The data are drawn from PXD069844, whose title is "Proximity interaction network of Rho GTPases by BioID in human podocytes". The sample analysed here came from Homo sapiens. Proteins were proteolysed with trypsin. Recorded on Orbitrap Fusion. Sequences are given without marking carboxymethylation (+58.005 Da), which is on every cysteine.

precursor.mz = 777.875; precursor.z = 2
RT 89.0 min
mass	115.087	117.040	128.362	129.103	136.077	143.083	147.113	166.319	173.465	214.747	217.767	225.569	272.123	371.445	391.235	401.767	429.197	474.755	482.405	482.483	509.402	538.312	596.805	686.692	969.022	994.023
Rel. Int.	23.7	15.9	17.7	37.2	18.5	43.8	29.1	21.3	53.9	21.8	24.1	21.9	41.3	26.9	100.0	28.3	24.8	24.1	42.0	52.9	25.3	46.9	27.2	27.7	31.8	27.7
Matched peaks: a2 115.087, y1-H2O 129.103, b2 143.083, y1 147.113, b3 272.123, y3 391.235, y4 538.312
Call: AAEETTSNNVFPFK [90%]
Mods: none
Elemental formula: C69H103N17O24
Matched intensity: 38%
Bond coverage: 5 of 13
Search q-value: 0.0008
Protein's organism: Homo sapiens
Measured neutral mass: 1553.735 Da
Order taken from the database: E4-V10, P12-F13